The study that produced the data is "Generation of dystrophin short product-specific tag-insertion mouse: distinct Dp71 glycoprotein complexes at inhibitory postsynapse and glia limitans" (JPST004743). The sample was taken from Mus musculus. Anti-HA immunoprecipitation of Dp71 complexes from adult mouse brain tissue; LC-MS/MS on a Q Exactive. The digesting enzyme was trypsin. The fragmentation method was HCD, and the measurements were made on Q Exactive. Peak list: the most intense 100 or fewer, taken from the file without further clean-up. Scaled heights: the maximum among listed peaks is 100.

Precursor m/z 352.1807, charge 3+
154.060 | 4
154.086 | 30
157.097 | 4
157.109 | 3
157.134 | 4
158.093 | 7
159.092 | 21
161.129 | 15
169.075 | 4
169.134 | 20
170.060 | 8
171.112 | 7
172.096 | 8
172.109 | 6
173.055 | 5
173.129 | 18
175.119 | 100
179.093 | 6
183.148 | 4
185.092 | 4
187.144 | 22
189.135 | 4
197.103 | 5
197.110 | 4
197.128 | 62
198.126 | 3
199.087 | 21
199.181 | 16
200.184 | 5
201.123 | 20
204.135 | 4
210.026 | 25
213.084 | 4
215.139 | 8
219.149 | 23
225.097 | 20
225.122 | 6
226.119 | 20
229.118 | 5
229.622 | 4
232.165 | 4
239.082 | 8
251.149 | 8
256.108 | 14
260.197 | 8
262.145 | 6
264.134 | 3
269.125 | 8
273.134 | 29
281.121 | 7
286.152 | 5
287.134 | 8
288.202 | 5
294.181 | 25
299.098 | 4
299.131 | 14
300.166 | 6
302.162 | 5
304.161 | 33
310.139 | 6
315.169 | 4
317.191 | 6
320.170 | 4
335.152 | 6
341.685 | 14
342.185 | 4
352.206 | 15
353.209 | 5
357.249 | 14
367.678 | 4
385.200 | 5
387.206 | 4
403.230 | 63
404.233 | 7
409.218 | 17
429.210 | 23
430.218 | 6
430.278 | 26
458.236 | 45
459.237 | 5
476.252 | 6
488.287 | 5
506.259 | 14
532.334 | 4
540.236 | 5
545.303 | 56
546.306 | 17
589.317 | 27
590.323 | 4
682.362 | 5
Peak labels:
ion	m/z
y4	545.30
y3	430.28
y4 isotope	546.31
y5++	341.69
b2	171.11
y2-NH3	300.17
y2	317.19
y1-NH3	172.11
y5	682.36
y6++	385.20
y5++ isotope	342.19
y1	189.14
Proposed sequence: LGDSHDLQR[+14.0157]
Reliability: long shot
Measured neutral mass: 1053.520 Da